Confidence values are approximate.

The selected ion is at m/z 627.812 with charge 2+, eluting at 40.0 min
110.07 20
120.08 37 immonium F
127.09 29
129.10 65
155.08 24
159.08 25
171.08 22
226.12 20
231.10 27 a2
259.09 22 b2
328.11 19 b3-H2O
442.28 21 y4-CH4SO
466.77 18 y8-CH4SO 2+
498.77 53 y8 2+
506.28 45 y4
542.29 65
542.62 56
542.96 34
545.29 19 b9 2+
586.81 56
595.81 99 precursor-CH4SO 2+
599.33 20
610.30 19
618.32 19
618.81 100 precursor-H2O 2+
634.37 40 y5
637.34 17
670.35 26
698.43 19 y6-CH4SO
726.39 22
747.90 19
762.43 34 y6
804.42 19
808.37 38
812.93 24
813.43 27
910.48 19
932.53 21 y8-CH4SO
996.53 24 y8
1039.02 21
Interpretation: EESFQKALRM(+15.99), secure
Calculated mass: 1253.6074 Da
Matched intensity: 46%
Backbone bonds with an ion: 5 of 9
From protein: Carbamoyl-phosphate synthase [ammonia], mitochondrial (CPS1, P31327)
Order not fixed by the main ion series: S3-F4, A7-R9

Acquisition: Sample organism: Homo sapiens. Experimental condition: extract: HLA-I bound peptides (immunoprecipitation). Note that the peptides were measured with no protease digestion. Measured on Orbitrap Fusion Lumos (HCD).